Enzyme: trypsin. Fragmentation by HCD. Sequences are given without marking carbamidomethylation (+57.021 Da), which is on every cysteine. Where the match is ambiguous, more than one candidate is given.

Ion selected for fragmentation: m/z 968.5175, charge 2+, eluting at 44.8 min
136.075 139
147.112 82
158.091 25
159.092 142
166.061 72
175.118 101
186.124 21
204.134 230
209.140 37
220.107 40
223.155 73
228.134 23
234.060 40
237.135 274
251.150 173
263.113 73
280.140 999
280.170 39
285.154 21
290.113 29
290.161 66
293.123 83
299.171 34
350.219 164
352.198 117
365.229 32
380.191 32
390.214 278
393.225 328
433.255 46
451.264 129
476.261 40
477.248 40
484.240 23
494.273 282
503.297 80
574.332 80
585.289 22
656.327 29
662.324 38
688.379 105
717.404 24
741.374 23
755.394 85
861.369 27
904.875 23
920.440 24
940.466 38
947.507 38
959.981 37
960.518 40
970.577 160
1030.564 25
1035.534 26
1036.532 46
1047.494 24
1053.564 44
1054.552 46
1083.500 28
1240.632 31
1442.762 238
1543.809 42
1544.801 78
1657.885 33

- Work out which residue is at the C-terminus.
  Lysine, i.e. K.

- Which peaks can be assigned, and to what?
  147.112 (y1), 204.134 (y2), 390.214 (y3), 503.297 (y4), 574.332 (y5), 688.379 (y6), 1442.762 (y13), 1543.809 (y14), 280.140 (b2), 393.225 (b3), 494.273 (b4), 186.124 (y2-H2O), 476.261 (b4-H2O), 365.229 (a3), 223.155 (int(HL-CO)), 251.150 (int(HL)), 285.154 (int(AVN)), 299.171 (int(NAL)), 352.198 (int(HLT)), 484.240 (int(PEEK)), 585.289 (int(PEEKT)), 656.327 (int(PEEKTA)), 159.092 (imm W)

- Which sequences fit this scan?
  1) [Carbamyl]-VHLTPEEKTAVNALWGK - 0.99

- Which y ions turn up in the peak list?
  y1, y2, y3, y4, y5, y6, y13 and y14.

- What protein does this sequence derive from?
  Hemoglobin subunit delta (HBD, P02042), residues 2 to 18.

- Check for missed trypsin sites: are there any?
  After K8; 1 in total.

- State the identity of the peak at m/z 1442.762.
  The peak at m/z 1442.762 comes from y13, that is, the last 13 residues (PEEKTAVNALWGK), charge 1+.